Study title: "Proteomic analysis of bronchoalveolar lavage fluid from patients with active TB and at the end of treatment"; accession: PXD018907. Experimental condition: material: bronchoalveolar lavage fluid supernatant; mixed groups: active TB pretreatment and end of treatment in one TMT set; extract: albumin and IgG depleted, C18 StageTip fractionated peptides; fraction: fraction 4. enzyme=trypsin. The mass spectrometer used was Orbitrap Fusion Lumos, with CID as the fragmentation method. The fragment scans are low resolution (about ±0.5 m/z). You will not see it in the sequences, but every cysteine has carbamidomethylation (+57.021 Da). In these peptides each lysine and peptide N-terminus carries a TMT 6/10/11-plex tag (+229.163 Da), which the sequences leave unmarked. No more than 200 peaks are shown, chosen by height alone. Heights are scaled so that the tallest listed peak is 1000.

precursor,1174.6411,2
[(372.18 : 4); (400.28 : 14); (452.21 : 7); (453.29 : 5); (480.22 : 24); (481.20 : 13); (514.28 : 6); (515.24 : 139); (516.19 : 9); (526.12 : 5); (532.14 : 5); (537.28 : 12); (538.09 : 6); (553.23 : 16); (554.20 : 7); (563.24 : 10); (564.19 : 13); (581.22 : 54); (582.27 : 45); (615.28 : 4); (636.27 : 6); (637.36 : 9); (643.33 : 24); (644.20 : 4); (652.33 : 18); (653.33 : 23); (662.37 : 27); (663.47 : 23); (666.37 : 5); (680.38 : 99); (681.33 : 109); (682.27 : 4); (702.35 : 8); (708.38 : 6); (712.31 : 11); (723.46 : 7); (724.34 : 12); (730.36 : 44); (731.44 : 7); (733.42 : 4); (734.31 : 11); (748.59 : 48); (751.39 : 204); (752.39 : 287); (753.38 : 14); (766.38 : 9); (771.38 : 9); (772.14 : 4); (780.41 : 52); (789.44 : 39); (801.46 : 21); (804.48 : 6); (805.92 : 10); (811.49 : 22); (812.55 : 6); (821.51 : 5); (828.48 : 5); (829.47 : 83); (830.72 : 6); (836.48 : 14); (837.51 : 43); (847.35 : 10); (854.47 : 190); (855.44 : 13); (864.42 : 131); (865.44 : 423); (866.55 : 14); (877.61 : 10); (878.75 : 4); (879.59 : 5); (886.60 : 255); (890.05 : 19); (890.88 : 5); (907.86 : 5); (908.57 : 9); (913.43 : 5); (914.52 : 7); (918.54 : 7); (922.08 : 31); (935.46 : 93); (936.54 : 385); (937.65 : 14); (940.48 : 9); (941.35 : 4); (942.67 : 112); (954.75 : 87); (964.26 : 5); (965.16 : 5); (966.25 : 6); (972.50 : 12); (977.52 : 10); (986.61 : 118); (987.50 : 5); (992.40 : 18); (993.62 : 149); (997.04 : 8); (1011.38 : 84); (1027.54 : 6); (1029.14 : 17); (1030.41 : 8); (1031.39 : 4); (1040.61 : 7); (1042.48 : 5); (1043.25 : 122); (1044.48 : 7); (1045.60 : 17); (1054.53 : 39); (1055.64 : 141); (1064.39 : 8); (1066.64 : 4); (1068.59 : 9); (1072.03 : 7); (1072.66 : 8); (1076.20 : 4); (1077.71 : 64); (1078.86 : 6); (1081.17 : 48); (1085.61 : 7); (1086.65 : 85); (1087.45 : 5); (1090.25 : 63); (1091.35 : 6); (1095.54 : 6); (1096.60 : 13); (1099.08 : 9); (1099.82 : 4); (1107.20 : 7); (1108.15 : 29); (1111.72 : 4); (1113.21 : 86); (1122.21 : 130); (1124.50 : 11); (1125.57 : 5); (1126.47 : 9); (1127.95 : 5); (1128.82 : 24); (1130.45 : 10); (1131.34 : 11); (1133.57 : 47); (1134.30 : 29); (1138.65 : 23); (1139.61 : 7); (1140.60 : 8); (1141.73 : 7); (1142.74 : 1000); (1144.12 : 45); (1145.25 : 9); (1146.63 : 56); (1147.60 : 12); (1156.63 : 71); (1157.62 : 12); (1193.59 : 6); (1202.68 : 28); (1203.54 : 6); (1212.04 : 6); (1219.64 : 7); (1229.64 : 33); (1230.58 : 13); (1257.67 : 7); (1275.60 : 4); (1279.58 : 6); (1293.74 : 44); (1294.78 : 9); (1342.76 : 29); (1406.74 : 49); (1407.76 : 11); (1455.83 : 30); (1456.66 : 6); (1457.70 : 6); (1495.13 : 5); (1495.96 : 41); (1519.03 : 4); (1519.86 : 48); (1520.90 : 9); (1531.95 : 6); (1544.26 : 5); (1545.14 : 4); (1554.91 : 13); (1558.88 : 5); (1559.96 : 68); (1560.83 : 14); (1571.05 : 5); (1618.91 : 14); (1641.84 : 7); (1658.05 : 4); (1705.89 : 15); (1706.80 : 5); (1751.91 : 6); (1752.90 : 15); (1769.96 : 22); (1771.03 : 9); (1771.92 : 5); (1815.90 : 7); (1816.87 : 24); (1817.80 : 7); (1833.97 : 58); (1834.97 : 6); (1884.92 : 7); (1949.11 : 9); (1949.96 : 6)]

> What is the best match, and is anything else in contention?
* AVDQSVLLM(+15.99)KPDAELSAS, probability 0.99

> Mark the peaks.
515.24 -> b3, 516.19 -> b3 isotope, 643.33 -> b4, 644.20 -> b4 isotope, 730.36 -> b5, 731.44 -> b5 isotope, 751.39 -> y12-H2O++, 789.44 -> y8, 801.46 -> a6, 811.49 -> b6-H2O, 812.55 -> b6-H2O isotope, 829.47 -> b6, 886.60 -> b12++, 922.08 -> b13++, 942.67 -> b7, 986.61 -> b14++, 1043.25 -> b15++, 1055.64 -> b8, 1086.65 -> b16++, 1113.21 -> b17-H2O++, 1122.21 -> b17++, 1146.63 -> y9, 1147.60 -> y9 isotope, 1202.68 -> b9, 1203.54 -> b9 isotope, 1293.74 -> y10, 1294.78 -> y10 isotope, 1406.74 -> y11, 1407.76 -> y11 isotope, 1519.86 -> y12, 1520.90 -> y12 isotope, 1559.96 -> b10, 1560.83 -> b10 isotope, 1816.87 -> y15-NH3, 1817.80 -> y15-NH3 isotope, 1833.97 -> y15, 1834.97 -> y15 isotope

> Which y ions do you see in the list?
y8, y9, y10, y11, y12 and y15.